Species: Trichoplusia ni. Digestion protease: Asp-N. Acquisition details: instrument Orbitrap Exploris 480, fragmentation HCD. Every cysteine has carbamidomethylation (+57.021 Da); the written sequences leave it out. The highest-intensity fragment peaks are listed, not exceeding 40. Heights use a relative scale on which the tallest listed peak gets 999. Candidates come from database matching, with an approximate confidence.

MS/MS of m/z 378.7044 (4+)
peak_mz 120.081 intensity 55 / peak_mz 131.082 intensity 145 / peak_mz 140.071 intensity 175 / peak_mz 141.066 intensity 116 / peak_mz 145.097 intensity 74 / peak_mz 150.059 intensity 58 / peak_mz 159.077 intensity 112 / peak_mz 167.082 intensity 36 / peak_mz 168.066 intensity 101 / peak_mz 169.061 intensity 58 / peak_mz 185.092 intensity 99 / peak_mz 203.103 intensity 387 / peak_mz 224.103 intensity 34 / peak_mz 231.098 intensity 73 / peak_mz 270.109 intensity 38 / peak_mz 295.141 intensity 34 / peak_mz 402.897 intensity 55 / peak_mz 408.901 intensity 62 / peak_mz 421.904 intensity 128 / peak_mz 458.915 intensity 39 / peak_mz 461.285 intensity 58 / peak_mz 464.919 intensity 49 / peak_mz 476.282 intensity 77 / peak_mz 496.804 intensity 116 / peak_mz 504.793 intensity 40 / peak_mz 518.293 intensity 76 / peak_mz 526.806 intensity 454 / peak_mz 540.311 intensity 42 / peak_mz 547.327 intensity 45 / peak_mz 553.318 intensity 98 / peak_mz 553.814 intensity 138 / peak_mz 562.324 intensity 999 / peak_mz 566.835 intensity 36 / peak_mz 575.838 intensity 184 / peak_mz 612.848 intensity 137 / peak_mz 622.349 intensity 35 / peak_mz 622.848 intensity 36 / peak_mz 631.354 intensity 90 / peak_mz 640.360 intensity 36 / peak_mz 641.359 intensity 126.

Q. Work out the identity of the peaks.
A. 150.059 -> y1, 476.282 -> y7++, 526.806 -> y8++, 562.324 -> y9++, 612.848 -> y10++, 408.901 -> y10+++, 641.359 -> y11++, 231.098 -> b2, 518.293 -> y8-NH3++, 553.318 -> y9-H2O++, 553.814 -> y9-NH3++, 270.109 -> b3-H2O, 203.103 -> a2, 131.082 -> int. GT-CO, 141.066 -> int. GT-H2O, 159.077 -> int. GT, 120.081 -> imm F

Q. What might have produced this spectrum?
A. TEGTATIRTRKFM
Match probability: 99%

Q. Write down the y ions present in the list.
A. y1, y7, y8, y9, y10 and y11.

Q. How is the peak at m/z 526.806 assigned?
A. The signal at m/z 526.806 corresponds to y8++, namely the last 8 residues (TIRTRKFM), charge 2+.